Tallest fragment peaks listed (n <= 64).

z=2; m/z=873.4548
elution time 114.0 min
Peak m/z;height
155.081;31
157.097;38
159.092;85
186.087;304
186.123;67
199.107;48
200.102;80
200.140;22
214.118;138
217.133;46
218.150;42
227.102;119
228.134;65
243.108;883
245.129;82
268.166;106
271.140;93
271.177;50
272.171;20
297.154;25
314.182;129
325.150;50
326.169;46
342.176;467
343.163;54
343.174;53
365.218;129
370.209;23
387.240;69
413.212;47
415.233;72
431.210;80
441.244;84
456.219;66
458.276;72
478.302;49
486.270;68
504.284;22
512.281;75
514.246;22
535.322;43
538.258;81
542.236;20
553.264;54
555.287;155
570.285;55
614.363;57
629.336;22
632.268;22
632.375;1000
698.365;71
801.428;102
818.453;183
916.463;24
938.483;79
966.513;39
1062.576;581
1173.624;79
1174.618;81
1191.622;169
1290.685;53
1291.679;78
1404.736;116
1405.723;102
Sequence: (+43.01)-AAGVNVEPFWPGLFAK (0.90)
Explained intensity: 83%; Backbone bonds with an ion: 12 of 15
Annotation:
155.081,int. PG
157.097,int. GV
159.092,imm W
186.087,b2
186.123,int. VN-CO
199.107,int. EP-CO
200.140,y2-H2O
214.118,int. VN
217.133,int. PF-CO
218.150,y2
227.102,int. EP
228.134,int. AGV
243.108,b3
245.129,int. PF
268.166,int. PGL
271.140,int. GVN
314.182,a4
325.150,int. NVE-H2O
326.169,int. VEP
342.176,b4
343.163,int. NVE
365.218,y3
370.209,int. GVNV
415.233,int. PGLF
431.210,int. PFW
456.219,b5
478.302,y4
486.270,int. PGLFA
535.322,y5
538.258,b6-NH3
555.287,b6
632.375,y6
698.365,int. PFWPGL
801.428,y7-NH3
818.453,y7
1062.576,y9
1191.622,y10
1290.685,y11
1291.679,y11 isotope
1404.736,y12

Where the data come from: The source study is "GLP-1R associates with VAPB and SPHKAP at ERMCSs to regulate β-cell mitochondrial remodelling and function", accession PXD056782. Organism of origin: Rattus norvegicus. The enzyme used for digestion was trypsin. MS/MS on Q Exactive, fragmentation by HCD.